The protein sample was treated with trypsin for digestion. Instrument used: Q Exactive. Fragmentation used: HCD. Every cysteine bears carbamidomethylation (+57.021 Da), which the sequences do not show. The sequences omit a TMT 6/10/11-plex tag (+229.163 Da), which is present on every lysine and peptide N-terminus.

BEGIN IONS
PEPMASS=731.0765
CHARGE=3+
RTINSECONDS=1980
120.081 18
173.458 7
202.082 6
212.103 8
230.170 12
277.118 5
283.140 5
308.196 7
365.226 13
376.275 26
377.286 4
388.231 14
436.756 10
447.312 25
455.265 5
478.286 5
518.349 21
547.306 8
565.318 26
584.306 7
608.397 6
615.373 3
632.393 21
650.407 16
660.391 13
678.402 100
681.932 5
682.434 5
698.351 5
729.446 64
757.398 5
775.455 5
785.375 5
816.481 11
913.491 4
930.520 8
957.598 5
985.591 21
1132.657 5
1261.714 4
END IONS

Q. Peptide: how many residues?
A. Residues: 16.

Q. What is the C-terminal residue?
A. K = lysine.

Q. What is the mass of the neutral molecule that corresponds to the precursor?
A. 2190.208 Da = 3 × (m/z − 1.00728).

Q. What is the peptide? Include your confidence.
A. FTSLPPLFENSPNAAK
Estimated confidence: 0.99
Next best: -

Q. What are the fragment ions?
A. 376.275 [y1+], 447.312 [y2+], 518.349 [y3+], 632.393 [y4+], 729.446 [y5+], 365.226 [y5++], 816.481 [y6+], 930.520 [y7+], 478.286 [b2+], 565.318 [b3+], 678.402 [b4+], 775.455 [b5+], 985.591 [b7+], 1132.657 [b8+], 1261.714 [b9+], 913.491 [y7-NH3+], 547.306 [b3-H2O+], 660.391 [b4-H2O+], 650.407 [a4+], 957.598 [a7+], 202.082 [NS internal], 212.103 [PN internal], 277.118 [FE internal], 283.140 [PNA internal], 308.196 [LPP internal], 455.265 [PPLF internal], 584.306 [PPLFE internal], 698.351 [PPLFEN internal], 120.081 [immonium F], 230.170 [intact tag]

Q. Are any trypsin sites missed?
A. No.

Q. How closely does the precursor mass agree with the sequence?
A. Calculation gives m/z 731.0770, hence an error of -0.6 ppm.